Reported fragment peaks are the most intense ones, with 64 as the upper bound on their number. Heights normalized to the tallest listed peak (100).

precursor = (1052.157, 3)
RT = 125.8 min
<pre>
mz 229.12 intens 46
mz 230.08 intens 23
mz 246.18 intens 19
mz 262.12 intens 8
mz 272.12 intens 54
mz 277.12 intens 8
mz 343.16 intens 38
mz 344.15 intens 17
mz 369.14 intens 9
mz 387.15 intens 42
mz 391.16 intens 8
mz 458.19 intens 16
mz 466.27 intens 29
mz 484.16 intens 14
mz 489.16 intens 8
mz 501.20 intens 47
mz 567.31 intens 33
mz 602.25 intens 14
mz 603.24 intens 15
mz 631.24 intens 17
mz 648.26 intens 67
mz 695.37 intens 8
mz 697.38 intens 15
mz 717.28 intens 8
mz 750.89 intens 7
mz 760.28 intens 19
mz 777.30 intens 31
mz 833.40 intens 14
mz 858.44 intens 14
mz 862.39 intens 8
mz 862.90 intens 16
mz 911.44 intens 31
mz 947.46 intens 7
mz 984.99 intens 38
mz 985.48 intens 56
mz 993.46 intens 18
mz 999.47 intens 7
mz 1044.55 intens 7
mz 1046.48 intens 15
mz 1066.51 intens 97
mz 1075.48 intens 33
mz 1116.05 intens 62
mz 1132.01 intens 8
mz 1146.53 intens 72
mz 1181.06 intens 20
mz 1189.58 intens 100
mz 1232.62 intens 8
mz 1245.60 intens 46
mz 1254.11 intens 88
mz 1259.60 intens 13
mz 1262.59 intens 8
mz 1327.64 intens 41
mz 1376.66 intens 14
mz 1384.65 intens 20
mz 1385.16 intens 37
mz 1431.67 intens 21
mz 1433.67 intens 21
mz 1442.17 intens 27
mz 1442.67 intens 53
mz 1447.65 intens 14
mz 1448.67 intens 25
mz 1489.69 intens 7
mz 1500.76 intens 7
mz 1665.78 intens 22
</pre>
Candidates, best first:
1. (carb)-DIDNFEFVYFRPHWVAGC(cam)YQTGYVK | 60%
Peak annotations: 1189.58 y19 2+, 1066.51 y17 2+, 1254.11 y20 2+, 1146.53 y10, 648.26 b5, 1116.05 y18 2+, 985.48 y16 2+ isotope, 272.12 b2, 1442.67 y23 2+ isotope, 501.20 b4, 229.12 ID internal, 1245.60 y11, 387.15 b3, 1327.64 y21 2+, 343.16 IDN internal, 984.99 y16 2+, 1385.16 y22 2+ isotope, 1075.48 y9, 567.31 y5, 777.30 b6, 911.44 y15 2+, 466.27 y4, 1442.17 y23 2+, 230.08 DN internal, 1665.78 y14, 1433.67 y23-NH3 2+, 1431.67 y12, 1181.06 y19-NH3 2+, 1384.65 y22 2+, 760.28 b6-NH3, 246.18 y2, 631.24 b5-NH3, 862.90 b13 2+ isotope, 1046.48 parent-NH3 3+, 833.40 y14 2+, 858.44 y7, 484.16 b4-NH3, 369.14 b3-H2O, 277.12 FE internal, 695.37 y6, 262.12 NF internal, 862.39 b13 2+

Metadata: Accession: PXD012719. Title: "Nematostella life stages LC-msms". Sample origin: Nematostella vectensis. The digest was prepared with trypsin. These are HCD spectra acquired on Q Exactive.